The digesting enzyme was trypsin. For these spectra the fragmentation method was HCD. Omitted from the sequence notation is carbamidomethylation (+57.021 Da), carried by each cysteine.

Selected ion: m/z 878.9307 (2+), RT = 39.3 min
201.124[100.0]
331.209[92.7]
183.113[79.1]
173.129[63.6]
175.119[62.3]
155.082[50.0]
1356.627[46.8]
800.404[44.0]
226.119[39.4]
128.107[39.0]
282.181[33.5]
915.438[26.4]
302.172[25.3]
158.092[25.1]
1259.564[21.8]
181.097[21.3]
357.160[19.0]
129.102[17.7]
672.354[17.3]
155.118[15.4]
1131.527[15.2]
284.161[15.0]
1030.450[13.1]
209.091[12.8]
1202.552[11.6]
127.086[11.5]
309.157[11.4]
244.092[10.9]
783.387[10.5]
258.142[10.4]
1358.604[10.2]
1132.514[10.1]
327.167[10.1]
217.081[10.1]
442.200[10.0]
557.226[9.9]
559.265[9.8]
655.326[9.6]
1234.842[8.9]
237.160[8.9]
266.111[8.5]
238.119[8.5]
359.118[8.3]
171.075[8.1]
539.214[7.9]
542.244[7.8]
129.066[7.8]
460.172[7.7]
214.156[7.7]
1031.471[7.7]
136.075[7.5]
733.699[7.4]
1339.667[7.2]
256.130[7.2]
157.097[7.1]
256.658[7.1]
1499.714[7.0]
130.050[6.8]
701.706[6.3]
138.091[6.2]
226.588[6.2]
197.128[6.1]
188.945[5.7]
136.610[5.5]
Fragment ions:
m/z 175.12: y1 +R
m/z 331.21: y3 +GV
m/z 559.27: y5 +MD(-h2o)
m/z 672.35: y6 +I
m/z 800.40: y7 +Q
m/z 915.44: y8 +D
m/z 1030.45: y9 +D
m/z 1131.53: y10 +T
m/z 1202.55: y11 +A
m/z 1259.56: y12 +G
m/z 1356.63: y13 +P
m/z 201.12: b2 +VT
m/z 158.09: y1-NH3
m/z 542.24: y5-NH3
m/z 655.33: y6-NH3
m/z 783.39: y7-NH3
m/z 183.11: b2-H2O
m/z 282.18: b3-H2O
m/z 173.13: a2
m/z 127.09: internal PG-CO
m/z 129.07: internal GA
m/z 129.10: internal GV-CO
m/z 155.08: internal PG
m/z 157.10: internal GV
m/z 217.08: internal TD
m/z 226.12: internal PGA
m/z 238.12: internal TPG-H2O
m/z 244.09: internal DQ
m/z 256.13: internal TPG
m/z 284.16: internal TVT-H2O
m/z 302.17: internal TVT
m/z 327.17: internal TPGA
m/z 359.12: internal DDQ
Suggested sequence: VTVTPGATDDQIMD(-h2o)GVR (confidence 0.85)
Modified residues: dehydration on D14; Formula: C73H121N21O27S; Calculated monoisotopic mass: 1755.8461 Da; Mass error: +0.4 ppm; Matched intensity: 75%; Bonds covered: 12 of 16